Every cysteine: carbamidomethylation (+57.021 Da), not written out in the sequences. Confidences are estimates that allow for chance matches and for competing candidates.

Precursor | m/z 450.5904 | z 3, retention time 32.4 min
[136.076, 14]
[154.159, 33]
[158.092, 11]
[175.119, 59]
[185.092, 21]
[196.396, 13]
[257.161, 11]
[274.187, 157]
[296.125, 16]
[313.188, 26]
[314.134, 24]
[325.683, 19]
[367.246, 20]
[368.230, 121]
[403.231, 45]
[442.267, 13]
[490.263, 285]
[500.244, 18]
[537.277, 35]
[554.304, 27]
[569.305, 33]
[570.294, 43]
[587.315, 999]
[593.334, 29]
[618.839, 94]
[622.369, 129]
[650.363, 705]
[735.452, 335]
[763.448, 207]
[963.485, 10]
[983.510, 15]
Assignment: LPRPEGIPSEVR [0.99]
Chemical formula: C59H100N18O18; Mass error: +2.3 ppm; Bonds covered: 8 of 11; Residues whose order the peaks leave open: P2-R3, P4-G6
Peak labels:
587.315,y5
650.363,b6
735.452,a7
490.263,y4
763.448,b7
274.187,y2
622.369,a6
618.839,y11^2
175.119,y1
403.231,y3
570.294,y5-NH3
537.277,internal PRPEG
569.305,y5-H2O
314.134,internal PSE
185.092,internal PS
367.246,b3
325.683,b6^2
296.125,internal PSE-H2O
983.510,y9
158.092,y1-NH3
257.161,y2-NH3

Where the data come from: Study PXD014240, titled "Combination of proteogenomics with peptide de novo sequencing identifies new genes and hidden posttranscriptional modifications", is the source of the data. The sample comes from Sordaria macrospora. The sample: strain: R19027 (wild type); genotype: wild type; genome: PRJNA391581; material: mycelium; time: 7 days; medium: BMM liquid medium; method: trypsin digestion, pH 8. Peptides were generated by digestion with trypsin.